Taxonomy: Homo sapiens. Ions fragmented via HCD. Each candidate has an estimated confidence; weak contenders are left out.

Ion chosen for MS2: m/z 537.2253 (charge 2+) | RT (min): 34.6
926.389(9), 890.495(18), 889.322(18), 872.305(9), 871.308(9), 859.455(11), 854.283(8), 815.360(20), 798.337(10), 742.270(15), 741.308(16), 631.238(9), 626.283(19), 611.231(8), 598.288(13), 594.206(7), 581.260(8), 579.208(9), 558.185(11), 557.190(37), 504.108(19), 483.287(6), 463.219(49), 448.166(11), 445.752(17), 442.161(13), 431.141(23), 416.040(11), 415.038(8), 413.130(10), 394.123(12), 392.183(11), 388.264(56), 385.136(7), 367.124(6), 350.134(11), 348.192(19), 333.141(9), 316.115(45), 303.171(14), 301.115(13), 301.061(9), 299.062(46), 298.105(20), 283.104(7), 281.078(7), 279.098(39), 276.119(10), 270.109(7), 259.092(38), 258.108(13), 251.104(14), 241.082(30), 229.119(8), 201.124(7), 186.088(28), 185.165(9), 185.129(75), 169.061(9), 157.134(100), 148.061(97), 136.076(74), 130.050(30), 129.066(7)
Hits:
1. ALYDYDGQE, high, 99%
Mods: none | Calculated mass: 1072.4349 Da | Error: +1.0 ppm | Order taken from the database: A1-L2
Marked peaks:
130.050 → y1-H2O
136.076 → imm(Y)
148.061 → y1
157.134 → a2
185.129 → b2
186.088 → int. GQ
251.104 → int. YD-CO
258.108 → y2-H2O
259.092 → y2-NH3
276.119 → y2
279.098 → int. YD
301.115 → int. DGQ
316.115 → y3-NH3
333.141 → y3
348.192 → b3
392.183 → int. LYD
394.123 → int. DYD
431.141 → y4-NH3
442.161 → int. YDY
448.166 → y4
463.219 → b4
557.190 → int. YDYD
594.206 → y5-NH3
598.288 → a5
611.231 → y5
626.283 → b5
741.308 → b6
798.337 → b7
871.308 → y7-H2O
872.305 → y7-H2O+i
889.322 → y7
926.389 → b8